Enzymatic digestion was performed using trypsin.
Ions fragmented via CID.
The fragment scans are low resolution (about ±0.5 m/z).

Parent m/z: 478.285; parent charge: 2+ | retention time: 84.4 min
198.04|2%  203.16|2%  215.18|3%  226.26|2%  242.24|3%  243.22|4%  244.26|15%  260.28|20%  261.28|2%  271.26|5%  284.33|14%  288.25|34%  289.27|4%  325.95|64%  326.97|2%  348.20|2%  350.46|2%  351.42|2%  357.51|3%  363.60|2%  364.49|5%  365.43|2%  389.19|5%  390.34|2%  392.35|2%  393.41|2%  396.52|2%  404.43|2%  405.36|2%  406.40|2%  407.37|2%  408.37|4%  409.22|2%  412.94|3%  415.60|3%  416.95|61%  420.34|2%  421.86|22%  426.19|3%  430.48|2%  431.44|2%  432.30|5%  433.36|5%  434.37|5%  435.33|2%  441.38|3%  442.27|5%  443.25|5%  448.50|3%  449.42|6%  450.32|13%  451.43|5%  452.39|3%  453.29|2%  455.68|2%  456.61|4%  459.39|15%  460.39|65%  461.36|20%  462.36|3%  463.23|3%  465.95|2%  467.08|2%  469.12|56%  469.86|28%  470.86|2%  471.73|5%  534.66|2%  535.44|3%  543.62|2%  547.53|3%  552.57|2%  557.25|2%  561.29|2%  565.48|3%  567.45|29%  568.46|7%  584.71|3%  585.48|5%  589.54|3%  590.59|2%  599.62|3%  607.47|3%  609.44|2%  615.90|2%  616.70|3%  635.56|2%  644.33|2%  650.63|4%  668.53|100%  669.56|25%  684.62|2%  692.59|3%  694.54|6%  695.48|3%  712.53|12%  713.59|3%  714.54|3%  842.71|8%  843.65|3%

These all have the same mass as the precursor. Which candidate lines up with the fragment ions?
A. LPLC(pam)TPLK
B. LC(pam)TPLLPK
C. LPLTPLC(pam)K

LC(pam)TPLLPK, choice B. Matched fragment ions of the b and y series: 5 for A, 12 for B and 4 for C.

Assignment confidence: strong, 90%
What each peak is:
* 244.26 = y2+
* 567.45 = y5+
* 284.33 = y5++
* 668.53 = y6+
* 842.71 = y7+
* 421.86 = y7++
* 288.25 = b2+
* 389.19 = b3+
* 712.53 = b6+
* 226.26 = y2-H2O+
* 325.95 = y6-H2O++
* 694.54 = b6-H2O+
* 260.28 = a2+
* 469.12 = precursor-H2O++
* 568.46 = y5+ isotope
* 669.56 = y6+ isotope
* 695.48 = b6-H2O+ isotope
* 713.59 = b6+ isotope
* 843.65 = y7+ isotope